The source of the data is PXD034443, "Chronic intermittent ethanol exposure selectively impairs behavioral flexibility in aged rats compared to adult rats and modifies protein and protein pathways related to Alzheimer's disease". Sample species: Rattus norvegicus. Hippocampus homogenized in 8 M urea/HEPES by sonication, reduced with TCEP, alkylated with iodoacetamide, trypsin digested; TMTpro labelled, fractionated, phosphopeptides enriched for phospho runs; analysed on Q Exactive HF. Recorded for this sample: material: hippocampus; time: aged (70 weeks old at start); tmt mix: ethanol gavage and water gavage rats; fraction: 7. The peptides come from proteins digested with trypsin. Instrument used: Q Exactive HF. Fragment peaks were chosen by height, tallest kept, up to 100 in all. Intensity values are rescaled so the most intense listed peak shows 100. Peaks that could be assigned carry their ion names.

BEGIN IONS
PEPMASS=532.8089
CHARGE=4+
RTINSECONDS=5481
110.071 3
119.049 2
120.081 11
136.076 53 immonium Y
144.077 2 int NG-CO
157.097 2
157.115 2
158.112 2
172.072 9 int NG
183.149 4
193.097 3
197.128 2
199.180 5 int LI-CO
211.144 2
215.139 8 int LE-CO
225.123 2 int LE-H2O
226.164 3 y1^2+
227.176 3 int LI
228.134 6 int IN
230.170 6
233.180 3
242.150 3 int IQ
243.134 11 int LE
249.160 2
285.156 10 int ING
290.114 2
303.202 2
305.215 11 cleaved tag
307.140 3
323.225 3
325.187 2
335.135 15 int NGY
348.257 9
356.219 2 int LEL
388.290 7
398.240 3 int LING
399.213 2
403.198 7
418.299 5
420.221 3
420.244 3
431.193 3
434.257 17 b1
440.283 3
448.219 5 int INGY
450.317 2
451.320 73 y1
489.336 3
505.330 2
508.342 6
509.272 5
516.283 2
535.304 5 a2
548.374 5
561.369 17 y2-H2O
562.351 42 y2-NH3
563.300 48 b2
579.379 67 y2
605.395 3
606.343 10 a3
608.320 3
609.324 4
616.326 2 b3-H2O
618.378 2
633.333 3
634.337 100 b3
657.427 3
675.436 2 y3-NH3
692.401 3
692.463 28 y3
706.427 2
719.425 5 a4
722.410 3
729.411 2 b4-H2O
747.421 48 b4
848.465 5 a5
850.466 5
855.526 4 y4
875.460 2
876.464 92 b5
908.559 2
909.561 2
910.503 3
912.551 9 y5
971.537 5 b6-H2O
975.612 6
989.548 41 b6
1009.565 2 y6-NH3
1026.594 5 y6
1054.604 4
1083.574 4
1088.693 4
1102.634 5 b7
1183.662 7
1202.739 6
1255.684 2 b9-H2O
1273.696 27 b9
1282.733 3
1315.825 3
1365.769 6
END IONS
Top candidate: (tmtpro)-EEALELINGYIQK(tmtpro) - very high, 99%
Mods: a TMTpro tag on the N-terminus and a TMTpro tag on K13
Elemental formula: C84[13C]14H160N18[15N]4O29
Monoisotopic mass: 2127.2073 Da
Precursor mass error: -0.4 ppm
Intensity explained: 80%
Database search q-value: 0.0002
Measured neutral mass: 2127.206 Da